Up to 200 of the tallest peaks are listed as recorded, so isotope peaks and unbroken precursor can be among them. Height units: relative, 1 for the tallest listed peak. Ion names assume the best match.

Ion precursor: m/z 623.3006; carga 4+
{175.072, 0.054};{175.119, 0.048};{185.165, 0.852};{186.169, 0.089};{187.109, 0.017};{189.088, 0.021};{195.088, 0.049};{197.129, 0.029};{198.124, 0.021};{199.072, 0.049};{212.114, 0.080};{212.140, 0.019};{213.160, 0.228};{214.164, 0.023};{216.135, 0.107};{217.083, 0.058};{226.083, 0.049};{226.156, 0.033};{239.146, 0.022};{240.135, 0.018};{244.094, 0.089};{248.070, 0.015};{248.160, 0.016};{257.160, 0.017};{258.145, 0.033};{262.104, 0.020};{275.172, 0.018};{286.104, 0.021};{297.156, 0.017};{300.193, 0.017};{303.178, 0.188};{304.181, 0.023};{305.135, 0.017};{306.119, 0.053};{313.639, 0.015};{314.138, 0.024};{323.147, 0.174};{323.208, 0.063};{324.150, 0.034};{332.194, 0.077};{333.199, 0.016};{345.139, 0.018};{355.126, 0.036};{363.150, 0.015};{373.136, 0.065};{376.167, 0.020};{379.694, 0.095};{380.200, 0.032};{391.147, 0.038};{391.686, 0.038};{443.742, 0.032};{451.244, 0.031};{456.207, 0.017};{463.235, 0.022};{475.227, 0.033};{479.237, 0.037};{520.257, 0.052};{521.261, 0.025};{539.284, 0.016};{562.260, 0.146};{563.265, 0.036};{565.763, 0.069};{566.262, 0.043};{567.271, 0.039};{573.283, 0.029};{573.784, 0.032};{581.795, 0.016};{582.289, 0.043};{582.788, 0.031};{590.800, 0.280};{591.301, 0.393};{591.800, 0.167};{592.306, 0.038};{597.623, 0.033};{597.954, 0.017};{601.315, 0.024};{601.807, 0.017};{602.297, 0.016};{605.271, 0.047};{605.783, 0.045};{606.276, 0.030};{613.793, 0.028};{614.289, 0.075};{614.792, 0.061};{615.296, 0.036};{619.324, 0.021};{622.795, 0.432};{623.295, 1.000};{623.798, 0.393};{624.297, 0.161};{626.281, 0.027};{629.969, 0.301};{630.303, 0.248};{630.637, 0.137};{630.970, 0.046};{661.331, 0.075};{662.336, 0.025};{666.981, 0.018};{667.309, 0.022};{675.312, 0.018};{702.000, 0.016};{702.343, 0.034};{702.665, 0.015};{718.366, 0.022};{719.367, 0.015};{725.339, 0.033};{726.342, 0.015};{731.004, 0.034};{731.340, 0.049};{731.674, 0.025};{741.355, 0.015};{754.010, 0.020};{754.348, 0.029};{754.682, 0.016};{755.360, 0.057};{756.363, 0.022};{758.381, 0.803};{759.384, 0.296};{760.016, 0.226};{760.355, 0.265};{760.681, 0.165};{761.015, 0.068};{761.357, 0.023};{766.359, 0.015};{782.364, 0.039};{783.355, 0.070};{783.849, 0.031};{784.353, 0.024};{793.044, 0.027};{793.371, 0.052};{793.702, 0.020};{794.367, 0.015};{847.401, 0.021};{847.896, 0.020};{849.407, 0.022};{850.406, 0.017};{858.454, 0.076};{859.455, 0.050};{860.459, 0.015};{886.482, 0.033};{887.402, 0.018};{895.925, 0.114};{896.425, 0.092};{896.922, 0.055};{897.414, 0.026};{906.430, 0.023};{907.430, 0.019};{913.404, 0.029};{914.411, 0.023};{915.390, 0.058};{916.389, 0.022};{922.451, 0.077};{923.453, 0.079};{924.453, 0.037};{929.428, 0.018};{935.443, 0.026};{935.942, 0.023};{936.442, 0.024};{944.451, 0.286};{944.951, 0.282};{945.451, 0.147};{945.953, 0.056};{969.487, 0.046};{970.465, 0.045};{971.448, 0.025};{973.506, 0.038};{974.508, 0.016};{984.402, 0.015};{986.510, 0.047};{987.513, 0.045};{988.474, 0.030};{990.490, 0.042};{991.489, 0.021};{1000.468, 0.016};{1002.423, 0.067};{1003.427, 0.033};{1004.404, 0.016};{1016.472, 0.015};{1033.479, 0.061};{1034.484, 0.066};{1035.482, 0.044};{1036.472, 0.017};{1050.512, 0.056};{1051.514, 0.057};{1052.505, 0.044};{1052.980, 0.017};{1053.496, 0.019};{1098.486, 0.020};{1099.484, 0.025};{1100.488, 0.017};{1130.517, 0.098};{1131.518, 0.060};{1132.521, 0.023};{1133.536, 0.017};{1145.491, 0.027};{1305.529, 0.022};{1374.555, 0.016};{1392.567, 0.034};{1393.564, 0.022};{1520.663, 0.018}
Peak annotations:
y(1)+ +R 175.119
y(3)+ +AG 303.178
y(5)+ +GD 475.227
y(6)+ +S 562.260
y(7)+ +V 661.331
y(8)+ +P 758.381
y(8)++ 379.694
y(9)+ +K 886.482
y(9)++ 443.742
y(10)+ +S 973.506
y(13)++ +SEC[Carbamidomethyl] 675.312
y(15)++ +SE 783.355
y(16)++ +K 847.401
y(17)++ +P 895.925
y(17)+++ 597.623
y(18)++ +P 944.451
y(18)+++ 629.969
y(20)+++ +SE 702.000
y(21)+++ +S 731.004
y(22)+++ +S 760.016
y(23)+++ +V 793.044
b(2)+ +LV 213.160
b(3)+ +S 300.193
y(8)-NH3+ 741.355
y(18)-H2O++ 935.443
y(19)-NH3++ 1000.468
y(22)-H2O++ 1130.517
b(17)-H2O++ 906.430
a(2)+ 185.165
internal SS 175.072
internal VS 187.109
internal SE-CO 189.088
internal PV 197.129
internal KS-H2O 198.124
internal SE-H2O 199.072
internal KS 216.135
internal SE 217.083
internal PK 226.156
internal GDA 244.094
internal C[Carbamidomethyl]S 248.070
internal SSS 262.104
internal SEP 314.138
internal PPK 323.208
internal C[Carbamidomethyl]SK 376.167
internal SSSE 391.147
internal PVSGD 456.207
internal PPKSE 539.284
a(2)+ isotope 186.169
b(2)+ isotope 214.164
y(3)+ isotope 304.181
y(8)++ isotope 380.200
y(6)+ isotope 563.265
y(17)+++ isotope 597.954
y(18)+++ isotope 630.303
y(18)+++ 2nd isotope 630.637
y(18)+++ 3rd isotope 630.970
y(7)+ isotope 662.336
y(21)+++ isotope 731.340
y(21)+++ 2nd isotope 731.674
y(8)+ isotope 759.384
y(22)+++ isotope 760.355
y(16)++ isotope 847.896
y(17)++ isotope 896.425
y(17)++ 2nd isotope 896.922
y(18)-H2O++ isotope 935.942
y(18)-H2O++ 2nd isotope 936.442
y(18)++ isotope 944.951
y(18)++ 2nd isotope 945.451
y(18)++ 3rd isotope 945.953
y(10)+ isotope 974.508
Candidate sequences: {"LVSSSEPPKSESEC[Carbamidomethyl]SKPVSGDAGR": "near certain, 99%"}
Elemental formula: C101H168N30O41S
Calculated monoisotopic mass: 2489.1704 Da
Precursor error: +1.2 ppm
Share of listed intensity explained: 48%
Bond coverage: 17 of 23
Order not shown by the fragments: S5-E6, S10-E11, S12-C14, G20-D21, A22-G23

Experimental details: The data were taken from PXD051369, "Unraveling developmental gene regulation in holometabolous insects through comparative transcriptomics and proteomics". The sample was prepared from Bombyx mori. Conditions of this sample: material: whole animal; time: pupa, day 3 post-pupation; stage: pupa. Digest: trypsin. The spectra come from Orbitrap Exploris 480, and fragmentation was by HCD.